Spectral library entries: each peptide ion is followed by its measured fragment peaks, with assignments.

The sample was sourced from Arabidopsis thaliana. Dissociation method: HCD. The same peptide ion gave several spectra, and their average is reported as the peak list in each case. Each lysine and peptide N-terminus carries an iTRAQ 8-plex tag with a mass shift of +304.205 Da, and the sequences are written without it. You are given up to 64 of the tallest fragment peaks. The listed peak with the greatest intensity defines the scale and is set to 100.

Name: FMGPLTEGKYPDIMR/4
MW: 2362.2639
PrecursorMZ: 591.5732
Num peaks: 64
100.809 10
104.053 21 imm M
105.019 11
106.663 11
109.427 14
109.446 25
109.459 27
110.071 15
111.474 12
127.087 16
127.635 12
128.768 12
136.076 39 imm Y
139.086 16
141.093 19
142.285 16
142.310 35
142.333 20
143.101 17
145.099 18
145.817 10
171.024 18
175.118 35 y1
185.836 18
185.873 43
185.909 18
197.984 9
201.184 50
203.183 26
205.190 18
213.085 23
219.194 27
243.256 11
245.544 11
252.994 26
254.187 10
281.388 11
289.130 12 y2-NH3
305.213 23 tag ion
318.556 10
327.684 10
338.909 11
364.211 18
364.313 79
364.410 18
412.002 12
419.243 46 y3
424.282 16 a1
425.739 10
451.310 20
452.276 100 b1
494.421 15
534.272 18 y4
550.790 15
561.776 11
569.234 31
583.324 20 b2
631.322 39 y5
640.335 70 b3
794.402 16 y6
829.431 12
969.491 12
1298.145 10
1931.692 10
Reliability: 0.99